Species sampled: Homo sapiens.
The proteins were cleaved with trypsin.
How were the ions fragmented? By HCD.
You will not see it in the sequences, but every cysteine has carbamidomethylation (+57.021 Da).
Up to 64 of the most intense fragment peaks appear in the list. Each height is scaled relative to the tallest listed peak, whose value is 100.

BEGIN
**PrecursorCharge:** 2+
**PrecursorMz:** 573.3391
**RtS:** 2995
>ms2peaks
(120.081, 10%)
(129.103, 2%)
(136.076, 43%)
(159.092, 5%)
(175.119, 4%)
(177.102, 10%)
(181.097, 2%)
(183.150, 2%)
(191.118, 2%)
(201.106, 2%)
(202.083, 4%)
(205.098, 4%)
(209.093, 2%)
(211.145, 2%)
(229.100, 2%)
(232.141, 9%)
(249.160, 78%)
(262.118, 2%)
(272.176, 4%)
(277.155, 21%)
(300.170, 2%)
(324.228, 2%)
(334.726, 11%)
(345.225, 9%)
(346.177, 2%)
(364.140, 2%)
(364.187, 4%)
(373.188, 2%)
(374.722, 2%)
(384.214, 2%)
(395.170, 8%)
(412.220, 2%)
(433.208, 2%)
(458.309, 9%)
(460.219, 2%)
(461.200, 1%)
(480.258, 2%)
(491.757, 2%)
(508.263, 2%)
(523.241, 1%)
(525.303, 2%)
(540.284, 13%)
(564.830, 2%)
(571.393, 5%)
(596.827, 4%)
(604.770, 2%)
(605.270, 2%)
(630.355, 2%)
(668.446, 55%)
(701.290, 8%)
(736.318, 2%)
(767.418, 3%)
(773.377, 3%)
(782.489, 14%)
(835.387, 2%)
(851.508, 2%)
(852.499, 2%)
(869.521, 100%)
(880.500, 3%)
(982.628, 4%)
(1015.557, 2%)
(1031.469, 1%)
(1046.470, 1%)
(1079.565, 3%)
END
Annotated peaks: 869.52 = y8, 249.16 = a2, 668.45 = y6, 136.08 = Imm-Y, 277.16 = b2, 782.49 = y7, 334.73 = y6^2, 345.23 = y3, 458.31 = y4, 232.14 = y2, 571.39 = y5, 364.19 = b3, 175.12 = y1, 202.08 = int SN, 346.18 = b3-H2O, 324.23 = int PLL, 211.15 = int PL, 460.22 = b4-H2O, 852.50 = y8-NH3, 412.22 = int ISNP, 564.83 = p-NH3^2, 851.51 = y8-H2O, 183.15 = int PL-CO, 461.20 = b4-NH3
Match: YISNPLLIGR (confidence 99%)
Modifications: none | Chemical formula: C53H88N14O14 | Error: +2.8 ppm | Matched intensity: 75% | Backbone bonds with an ion: 8 of 9 | Protein's organism: Homo sapiens